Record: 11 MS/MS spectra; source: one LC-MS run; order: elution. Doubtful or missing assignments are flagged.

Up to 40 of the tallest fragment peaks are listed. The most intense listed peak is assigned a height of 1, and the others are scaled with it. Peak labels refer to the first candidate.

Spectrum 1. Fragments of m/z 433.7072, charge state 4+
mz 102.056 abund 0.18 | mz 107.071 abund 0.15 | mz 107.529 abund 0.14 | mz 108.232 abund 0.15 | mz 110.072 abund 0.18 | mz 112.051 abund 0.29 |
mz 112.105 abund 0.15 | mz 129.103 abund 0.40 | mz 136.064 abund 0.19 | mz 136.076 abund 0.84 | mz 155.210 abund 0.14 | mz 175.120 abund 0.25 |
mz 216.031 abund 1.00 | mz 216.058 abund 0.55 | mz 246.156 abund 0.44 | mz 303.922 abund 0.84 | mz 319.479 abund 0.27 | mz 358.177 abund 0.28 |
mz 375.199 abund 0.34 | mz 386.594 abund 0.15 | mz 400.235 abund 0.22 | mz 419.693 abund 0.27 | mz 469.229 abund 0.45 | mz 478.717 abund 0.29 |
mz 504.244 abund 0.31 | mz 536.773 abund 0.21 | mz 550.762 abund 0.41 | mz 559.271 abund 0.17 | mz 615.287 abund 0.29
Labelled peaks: 175.120 [y1]; 246.156 [y2]; 375.199 [y3]; 504.244 [y4]; 419.693 [b7²⁺]; 469.229 [b8²⁺]; 550.762 [b9²⁺]; 358.177 [y3-NH3]; 102.056 [immonium E]; 110.072 [immonium H]; 136.076 [immonium Y]
ID: DGHRKEDVYQEEAR
ID confidence: 99%
Chemical formula: C71H110N24O27
Calculated monoisotopic mass: 1730.7972 Da
Precursor error: +1.4 ppm
Organism: Mus musculus
Neutral mass: 1730.800 Da

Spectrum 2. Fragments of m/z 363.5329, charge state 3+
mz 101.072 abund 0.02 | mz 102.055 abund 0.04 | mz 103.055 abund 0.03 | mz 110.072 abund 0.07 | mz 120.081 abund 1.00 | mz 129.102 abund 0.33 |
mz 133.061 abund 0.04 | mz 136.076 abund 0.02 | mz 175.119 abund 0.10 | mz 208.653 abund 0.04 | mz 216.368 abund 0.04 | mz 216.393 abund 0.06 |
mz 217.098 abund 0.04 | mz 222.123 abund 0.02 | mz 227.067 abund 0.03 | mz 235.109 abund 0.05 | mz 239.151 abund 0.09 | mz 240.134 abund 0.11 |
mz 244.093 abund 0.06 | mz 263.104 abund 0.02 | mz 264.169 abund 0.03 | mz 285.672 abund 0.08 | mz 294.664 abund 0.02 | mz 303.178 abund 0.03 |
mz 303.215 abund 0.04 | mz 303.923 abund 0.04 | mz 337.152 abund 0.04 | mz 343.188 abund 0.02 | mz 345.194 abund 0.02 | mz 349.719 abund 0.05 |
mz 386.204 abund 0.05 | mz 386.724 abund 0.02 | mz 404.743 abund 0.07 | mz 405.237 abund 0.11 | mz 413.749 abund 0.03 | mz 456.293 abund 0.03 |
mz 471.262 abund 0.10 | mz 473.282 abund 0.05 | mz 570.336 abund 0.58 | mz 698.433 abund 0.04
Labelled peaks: 175.119 [y1]; 303.178 [y2]; 473.282 [y4]; 570.336 [y5]; 285.672 [y5²⁺]; 698.433 [y6]; 349.719 [y6²⁺]; 413.749 [y7²⁺]; 471.262 [y8²⁺]; 263.104 [b2]; 405.237 [y7-NH3²⁺]; 235.109 [a2]; 244.093 [internal-DQ]; 101.072 [immonium Q]; 120.081 [immonium F]
ID: FDQKPGLQR
ID confidence: 99%
Chemical formula: C48H77N15O14
Calculated monoisotopic mass: 1087.5774 Da
Precursor error: -0.5 ppm
Organism: Mus musculus
Neutral mass: 1087.577 Da

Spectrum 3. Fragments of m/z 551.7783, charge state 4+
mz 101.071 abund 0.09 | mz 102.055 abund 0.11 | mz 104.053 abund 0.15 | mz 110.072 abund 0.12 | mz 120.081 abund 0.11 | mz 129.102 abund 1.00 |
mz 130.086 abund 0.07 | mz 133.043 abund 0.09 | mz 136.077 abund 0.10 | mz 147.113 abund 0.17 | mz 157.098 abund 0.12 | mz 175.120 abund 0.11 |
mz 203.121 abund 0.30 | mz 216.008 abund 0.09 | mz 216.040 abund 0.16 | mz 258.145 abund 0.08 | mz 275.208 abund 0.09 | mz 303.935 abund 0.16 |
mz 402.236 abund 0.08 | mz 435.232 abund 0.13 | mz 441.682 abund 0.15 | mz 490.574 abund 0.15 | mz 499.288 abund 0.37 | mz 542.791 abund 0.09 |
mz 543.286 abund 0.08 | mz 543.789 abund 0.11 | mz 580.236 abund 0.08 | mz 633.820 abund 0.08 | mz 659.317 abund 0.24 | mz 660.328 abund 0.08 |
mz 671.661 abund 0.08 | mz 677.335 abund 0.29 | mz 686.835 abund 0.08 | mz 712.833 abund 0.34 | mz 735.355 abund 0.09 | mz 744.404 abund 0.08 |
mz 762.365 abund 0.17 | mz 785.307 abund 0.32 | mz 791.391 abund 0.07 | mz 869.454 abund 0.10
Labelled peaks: 147.113 [y1]; 157.098 [b2]; 130.086 [y1-NH3]; 258.145 [y2-NH3]; 499.288 [y4-H2O]; 735.355 [b7-H2O]; 129.102 [a2]; 101.071 [immonium Q]; 102.055 [immonium E]; 110.072 [immonium H]; 136.077 [immonium Y]
ID: GVQTHTEEEKTGYVQELQK
ID confidence: 60%
Neutral mass: 2203.084 Da
Probably mixed in: HSQTTDDPLC[+57.0215]PPGTK/3 at m/z 551.92, with 402.236 [y4]; 659.317 [y6]; 785.307 [b7]; 869.454 [y8]

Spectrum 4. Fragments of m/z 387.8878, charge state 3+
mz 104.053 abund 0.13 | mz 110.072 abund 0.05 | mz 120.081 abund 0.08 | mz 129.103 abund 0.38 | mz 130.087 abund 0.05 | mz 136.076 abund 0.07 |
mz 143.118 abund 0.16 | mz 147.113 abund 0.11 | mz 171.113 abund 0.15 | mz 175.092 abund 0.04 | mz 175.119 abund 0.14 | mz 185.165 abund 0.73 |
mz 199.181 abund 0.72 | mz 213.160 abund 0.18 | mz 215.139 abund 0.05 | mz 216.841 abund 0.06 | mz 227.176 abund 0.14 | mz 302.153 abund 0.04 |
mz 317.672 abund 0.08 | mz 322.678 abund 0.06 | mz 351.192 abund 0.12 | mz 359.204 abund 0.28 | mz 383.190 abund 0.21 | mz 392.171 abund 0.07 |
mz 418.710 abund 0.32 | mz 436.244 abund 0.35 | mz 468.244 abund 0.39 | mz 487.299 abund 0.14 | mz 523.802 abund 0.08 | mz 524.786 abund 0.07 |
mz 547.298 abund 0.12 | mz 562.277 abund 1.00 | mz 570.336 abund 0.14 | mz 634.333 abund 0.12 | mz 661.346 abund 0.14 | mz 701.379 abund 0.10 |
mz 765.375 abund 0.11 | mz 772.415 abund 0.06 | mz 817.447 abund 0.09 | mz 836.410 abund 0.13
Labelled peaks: 175.119 [y1]; 359.204 [y3]; 487.299 [y4]; 634.333 [y5]; 317.672 [y5²⁺]; 765.375 [y6]; 383.190 [y6²⁺]; 836.410 [y7]; 418.710 [y7²⁺]; 468.244 [y8²⁺]; 524.786 [y9²⁺]; 227.176 [b2]; 570.336 [y5-CH4SO]; 701.379 [y6-CH4SO]; 351.192 [y6-CH4SO²⁺]; 772.415 [y7-CH4SO]; 436.244 [y8-CH4SO²⁺]; 199.181 [a2]; 302.153 [internal-VAM]; 104.053 [immonium M]
ID: LIVAMM[+15.9949]KPSR
ID confidence: 99%
Chemical formula: C50H92N14O13S2
Calculated monoisotopic mass: 1160.6410 Da
Precursor error: +0.5 ppm
Organism: Mus musculus
Neutral mass: 1160.642 Da

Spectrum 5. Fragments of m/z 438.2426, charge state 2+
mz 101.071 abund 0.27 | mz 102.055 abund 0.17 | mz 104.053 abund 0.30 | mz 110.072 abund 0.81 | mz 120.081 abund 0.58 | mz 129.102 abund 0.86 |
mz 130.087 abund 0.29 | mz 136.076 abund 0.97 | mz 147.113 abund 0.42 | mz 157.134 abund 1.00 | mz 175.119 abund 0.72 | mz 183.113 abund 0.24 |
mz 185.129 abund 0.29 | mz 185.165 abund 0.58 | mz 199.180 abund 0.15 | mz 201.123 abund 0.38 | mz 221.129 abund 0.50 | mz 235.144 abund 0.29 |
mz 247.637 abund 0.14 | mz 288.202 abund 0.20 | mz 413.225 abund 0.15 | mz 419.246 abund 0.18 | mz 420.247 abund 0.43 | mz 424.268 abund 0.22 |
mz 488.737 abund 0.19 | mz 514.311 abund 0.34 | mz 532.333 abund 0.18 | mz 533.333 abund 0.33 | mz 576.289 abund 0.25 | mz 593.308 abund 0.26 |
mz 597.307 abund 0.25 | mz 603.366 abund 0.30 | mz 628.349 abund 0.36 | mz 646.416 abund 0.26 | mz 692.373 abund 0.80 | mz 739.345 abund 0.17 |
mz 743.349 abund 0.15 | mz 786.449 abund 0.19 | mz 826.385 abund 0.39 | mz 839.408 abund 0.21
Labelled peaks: 175.119 [y1]; 288.202 [y2]; 419.246 [y3]; 532.333 [y4]; 603.366 [y5]; 101.071 [immonium Q]; 104.053 [immonium M]
ID: GSQAIMLR
ID confidence: 90%
Chemical formula: C36H66N12O11S
Calculated monoisotopic mass: 874.4695 Da
Precursor error: +1.3 ppm
Organism: Mus musculus
Neutral mass: 874.471 Da

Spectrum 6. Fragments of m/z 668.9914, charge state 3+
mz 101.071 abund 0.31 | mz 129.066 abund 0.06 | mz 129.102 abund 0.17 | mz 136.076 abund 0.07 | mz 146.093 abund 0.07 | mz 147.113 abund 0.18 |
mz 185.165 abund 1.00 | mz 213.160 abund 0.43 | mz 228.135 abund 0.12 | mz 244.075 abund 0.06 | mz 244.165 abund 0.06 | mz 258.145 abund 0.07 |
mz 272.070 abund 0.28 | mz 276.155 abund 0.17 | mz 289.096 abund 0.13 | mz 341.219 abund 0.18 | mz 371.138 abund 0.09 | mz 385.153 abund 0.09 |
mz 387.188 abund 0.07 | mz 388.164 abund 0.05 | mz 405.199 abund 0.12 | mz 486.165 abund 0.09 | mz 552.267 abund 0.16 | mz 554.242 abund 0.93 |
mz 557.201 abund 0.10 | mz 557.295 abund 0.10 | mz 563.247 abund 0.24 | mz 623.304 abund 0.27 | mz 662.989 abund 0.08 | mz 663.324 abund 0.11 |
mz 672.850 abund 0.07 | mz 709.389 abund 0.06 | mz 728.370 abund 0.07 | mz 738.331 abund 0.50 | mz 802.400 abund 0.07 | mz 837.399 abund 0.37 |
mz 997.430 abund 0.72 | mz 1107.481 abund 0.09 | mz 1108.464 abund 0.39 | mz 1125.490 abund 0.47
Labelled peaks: 147.113 [y1]; 672.850 [y12²⁺]; 802.400 [y14²⁺]; 289.096 [b2]; 129.102 [y1-H2O]; 728.370 [y13-NH3²⁺]; 272.070 [b2-NH3]; 385.153 [b3-NH3]; 101.071 [a1]; 662.989 [prec-H2O³⁺]; 663.324 [prec-NH3³⁺]; 136.076 [immonium Y]
ID: QC[+57.0215]IMQANAEYHQSILAK
ID confidence: 90%
Chemical formula: C85H137N25O27S2
Calculated monoisotopic mass: 2003.9557 Da
Precursor error: -1.7 ppm
Organism: Mus musculus
Neutral mass: 2003.952 Da
Probably mixed in: LVQC[+57.0215]VDAFEEK/2 at m/z 669.33, with 213.160 [b2]; 276.155 [y2]; 341.219 [b3]; 405.199 [y3]; 552.267 [y4]; 623.304 [y5]; 738.331 [y6]; 837.399 [y7]; 997.430 [y8]; 1125.490 [y9]

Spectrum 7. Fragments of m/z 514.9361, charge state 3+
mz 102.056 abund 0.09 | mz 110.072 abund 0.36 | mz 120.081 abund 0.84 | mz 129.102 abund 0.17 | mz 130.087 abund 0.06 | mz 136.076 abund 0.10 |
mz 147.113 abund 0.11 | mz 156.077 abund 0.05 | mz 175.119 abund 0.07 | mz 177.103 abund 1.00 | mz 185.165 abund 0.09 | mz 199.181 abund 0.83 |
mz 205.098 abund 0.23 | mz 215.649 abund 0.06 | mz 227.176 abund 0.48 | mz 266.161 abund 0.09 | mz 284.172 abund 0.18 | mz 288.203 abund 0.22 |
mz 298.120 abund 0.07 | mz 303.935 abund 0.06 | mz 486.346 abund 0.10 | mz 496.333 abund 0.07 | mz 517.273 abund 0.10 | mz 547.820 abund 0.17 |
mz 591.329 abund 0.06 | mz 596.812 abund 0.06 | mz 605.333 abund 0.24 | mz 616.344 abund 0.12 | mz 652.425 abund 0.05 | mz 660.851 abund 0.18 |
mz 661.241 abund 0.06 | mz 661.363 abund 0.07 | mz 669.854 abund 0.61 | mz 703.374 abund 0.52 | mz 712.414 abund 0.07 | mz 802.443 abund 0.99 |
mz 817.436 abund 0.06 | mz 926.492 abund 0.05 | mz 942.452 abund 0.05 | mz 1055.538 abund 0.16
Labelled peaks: 147.113 [y1]; 284.172 [y2]; 547.820 [y9²⁺]; 605.333 [y10²⁺]; 669.854 [y11²⁺]; 205.098 [b2]; 129.102 [y1-H2O]; 130.087 [y1-NH3]; 266.161 [y2-H2O]; 660.851 [y11-H2O²⁺]; 177.103 [a2]; 199.181 [internal-LL-CO]; 227.176 [internal-LL]; 102.056 [immonium E]; 110.072 [immonium H]; 120.081 [immonium F]
ID: GFEDDRIEALLHK
ID confidence: 90%
Chemical formula: C68H107N19O22
Calculated monoisotopic mass: 1541.7838 Da
Precursor error: +1.7 ppm
Organism: Mus musculus
Neutral mass: 1541.786 Da

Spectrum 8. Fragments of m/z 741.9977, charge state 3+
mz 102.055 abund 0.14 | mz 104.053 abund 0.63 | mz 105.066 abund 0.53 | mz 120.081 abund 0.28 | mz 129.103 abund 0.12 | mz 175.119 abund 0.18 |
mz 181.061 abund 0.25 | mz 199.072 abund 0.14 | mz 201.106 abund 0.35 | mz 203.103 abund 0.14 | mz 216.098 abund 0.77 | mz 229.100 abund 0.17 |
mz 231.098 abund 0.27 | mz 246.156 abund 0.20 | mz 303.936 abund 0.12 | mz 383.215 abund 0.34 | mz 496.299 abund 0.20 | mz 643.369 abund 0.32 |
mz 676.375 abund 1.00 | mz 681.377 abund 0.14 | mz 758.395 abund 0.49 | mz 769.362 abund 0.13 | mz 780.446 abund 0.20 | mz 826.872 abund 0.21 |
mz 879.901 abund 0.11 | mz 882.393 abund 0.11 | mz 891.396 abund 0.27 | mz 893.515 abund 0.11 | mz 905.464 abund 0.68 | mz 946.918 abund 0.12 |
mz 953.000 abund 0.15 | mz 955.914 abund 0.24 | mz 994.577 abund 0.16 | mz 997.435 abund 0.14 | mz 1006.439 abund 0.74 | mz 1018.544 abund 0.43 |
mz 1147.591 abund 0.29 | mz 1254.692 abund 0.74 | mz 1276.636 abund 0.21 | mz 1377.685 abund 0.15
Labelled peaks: 129.103 [y1-H2O]; 879.901 [y14-NH3²⁺]; 102.055 [immonium E]; 104.053 [immonium M]
ID: MSTEQENTEMHLIEC[+57.0215]MLK
ID confidence: 60%
Neutral mass: 2222.971 Da

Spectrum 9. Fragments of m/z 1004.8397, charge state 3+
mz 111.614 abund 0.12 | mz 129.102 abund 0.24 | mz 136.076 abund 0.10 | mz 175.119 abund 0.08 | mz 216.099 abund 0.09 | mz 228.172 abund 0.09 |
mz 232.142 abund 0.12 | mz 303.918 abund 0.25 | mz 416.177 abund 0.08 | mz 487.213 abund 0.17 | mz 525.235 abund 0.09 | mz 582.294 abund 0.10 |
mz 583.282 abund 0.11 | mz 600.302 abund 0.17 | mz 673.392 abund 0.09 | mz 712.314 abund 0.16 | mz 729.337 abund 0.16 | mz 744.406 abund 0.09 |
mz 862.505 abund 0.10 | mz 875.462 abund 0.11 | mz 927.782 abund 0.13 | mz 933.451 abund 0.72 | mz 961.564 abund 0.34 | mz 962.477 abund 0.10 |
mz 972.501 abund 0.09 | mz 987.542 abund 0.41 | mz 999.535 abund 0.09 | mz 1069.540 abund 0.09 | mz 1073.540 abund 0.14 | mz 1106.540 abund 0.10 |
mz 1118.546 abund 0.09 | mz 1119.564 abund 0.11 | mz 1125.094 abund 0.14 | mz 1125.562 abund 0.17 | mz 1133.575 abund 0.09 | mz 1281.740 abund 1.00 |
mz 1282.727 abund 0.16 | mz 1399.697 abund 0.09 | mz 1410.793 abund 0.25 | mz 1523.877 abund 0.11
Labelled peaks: 175.119 [y1]; 673.392 [y5]; 875.462 [y7]; 1119.564 [y9]; 1133.575 [y19²⁺]; 228.172 [b2]; 1069.540 [b18²⁺]; 1073.540 [b9-NH3]; 136.076 [immonium Y]
ID: VKEYQVETIVDTLC[+57.0215]TNMLSDKEQLR
ID confidence: 90%
Chemical formula: C128H214N34O45S2
Calculated monoisotopic mass: 3011.4944 Da
Precursor error: +1.0 ppm
Organism: Mus musculus
Neutral mass: 3011.497 Da

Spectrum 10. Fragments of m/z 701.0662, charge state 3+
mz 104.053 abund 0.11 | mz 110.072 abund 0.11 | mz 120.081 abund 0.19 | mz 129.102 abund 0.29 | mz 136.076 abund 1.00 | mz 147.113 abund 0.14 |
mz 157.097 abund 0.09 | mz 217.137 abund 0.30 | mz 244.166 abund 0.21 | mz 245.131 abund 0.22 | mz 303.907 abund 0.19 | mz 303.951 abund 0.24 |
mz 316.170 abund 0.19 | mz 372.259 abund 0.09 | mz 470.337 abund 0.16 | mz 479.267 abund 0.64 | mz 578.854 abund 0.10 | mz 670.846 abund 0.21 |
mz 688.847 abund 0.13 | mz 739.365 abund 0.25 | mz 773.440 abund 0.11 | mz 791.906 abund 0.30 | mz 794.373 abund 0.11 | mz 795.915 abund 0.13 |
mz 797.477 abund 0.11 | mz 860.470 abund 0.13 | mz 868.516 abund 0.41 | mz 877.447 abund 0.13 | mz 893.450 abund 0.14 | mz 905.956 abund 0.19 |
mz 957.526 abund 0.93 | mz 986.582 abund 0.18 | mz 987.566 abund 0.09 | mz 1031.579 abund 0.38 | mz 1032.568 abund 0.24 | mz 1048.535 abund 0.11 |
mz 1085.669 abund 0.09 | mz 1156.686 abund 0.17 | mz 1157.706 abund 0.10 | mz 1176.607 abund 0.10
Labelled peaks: 147.113 [y1]; 470.337 [y4]; 773.440 [y7]; 860.470 [y8]; 957.526 [y9]; 479.267 [y9²⁺]; 797.477 [b7]; 868.516 [b8]; 1031.579 [b9]; 129.102 [y1-H2O]; 136.076 [immonium Y]
ID: VKLDDLLAYLPSSDTPLLK
ID confidence: 90%
Chemical formula: C97H161N21O30
Calculated monoisotopic mass: 2100.1718 Da
Precursor error: +2.4 ppm
Neutral mass: 2100.177 Da

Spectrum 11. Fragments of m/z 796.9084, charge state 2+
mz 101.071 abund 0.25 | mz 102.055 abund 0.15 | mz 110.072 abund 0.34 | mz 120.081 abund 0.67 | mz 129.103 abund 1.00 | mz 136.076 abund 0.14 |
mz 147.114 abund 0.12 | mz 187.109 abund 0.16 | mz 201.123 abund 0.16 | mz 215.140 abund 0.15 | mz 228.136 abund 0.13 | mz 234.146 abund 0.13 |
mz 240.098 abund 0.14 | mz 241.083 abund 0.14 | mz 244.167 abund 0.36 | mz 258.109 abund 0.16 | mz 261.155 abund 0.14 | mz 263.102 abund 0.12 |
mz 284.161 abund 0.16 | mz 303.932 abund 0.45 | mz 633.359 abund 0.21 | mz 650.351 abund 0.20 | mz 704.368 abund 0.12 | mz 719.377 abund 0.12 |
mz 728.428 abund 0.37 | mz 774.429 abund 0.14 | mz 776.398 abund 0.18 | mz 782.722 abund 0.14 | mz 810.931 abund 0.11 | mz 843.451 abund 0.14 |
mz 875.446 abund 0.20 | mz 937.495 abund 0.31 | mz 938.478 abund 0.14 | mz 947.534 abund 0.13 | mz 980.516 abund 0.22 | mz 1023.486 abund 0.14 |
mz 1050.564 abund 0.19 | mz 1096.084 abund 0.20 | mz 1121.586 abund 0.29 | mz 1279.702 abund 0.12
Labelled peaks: 774.429 [y7]; 937.495 [y8]; 1050.564 [y9]; 228.136 [b3]; 102.055 [immonium E]; 136.076 [immonium Y]
ID: GGLDEALYNVIAMAR
ID confidence: 90%
Chemical formula: C69H113N19O22S
Calculated monoisotopic mass: 1591.8028 Da
Precursor error: -0.4 ppm
Organism: Mus musculus
Neutral mass: 1591.802 Da
Probably mixed in: AKDQDILDLVSVLHDPETLLR/3 at m/z 797.44, with 728.428 [y6]; 843.451 [y7]; 980.516 [y8]; 1279.702 [y11]

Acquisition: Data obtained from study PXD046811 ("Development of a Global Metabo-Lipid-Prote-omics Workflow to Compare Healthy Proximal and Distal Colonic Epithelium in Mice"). The sample was taken from Mus musculus. Experimental condition: genotype: wild type; health: healthy. Proteins were proteolysed with trypsin. Spectra from Q Exactive HF-X, fragmentation method HCD.